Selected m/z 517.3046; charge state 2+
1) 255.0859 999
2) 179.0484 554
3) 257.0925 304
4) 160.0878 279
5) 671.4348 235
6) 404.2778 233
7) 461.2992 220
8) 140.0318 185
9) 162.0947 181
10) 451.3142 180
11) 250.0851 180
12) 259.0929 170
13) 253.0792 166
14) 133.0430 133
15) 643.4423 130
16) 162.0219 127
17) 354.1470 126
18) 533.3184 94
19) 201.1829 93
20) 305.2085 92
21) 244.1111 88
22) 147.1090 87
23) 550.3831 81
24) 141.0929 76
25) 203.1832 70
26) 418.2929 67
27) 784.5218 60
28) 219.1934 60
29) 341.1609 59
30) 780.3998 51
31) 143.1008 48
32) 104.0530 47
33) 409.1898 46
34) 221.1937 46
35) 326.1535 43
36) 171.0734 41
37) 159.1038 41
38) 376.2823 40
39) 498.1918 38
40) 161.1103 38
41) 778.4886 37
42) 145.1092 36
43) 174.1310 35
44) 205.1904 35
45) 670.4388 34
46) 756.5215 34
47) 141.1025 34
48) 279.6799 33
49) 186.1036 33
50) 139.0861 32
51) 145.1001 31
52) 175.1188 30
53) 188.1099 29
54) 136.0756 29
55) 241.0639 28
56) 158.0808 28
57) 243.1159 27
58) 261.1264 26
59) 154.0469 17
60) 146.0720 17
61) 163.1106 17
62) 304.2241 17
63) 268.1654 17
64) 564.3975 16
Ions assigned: 179.05: y1; 671.43: b4; 404.28: b1; 461.30: b2; 250.09: y2; 133.04: immonium C(cam); 643.44: a4; 305.21: tag ion; 784.52: b5; 376.28: a1; 756.52: a5; 268.17: int. GPL
Interpretation: (itraq8)-VGPLLAC(cam) - 98%
Formula: C39[13C]7H80N11[15N]O12S
Precursor error: +0.2 ppm
Matched intensity: 30%
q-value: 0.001
Termini: one end was not made by the enzyme
Residues whose order the peaks leave open: P3-L4

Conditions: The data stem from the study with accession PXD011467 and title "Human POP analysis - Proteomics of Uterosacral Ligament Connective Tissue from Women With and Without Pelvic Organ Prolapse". Sample organism: Homo sapiens. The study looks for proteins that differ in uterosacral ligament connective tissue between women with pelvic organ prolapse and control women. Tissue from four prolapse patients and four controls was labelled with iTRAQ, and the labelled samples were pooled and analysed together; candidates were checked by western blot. Sample details: material: uterosacral ligament connective tissue. The digestion used trypsin. Note that the instrument was Q Exactive.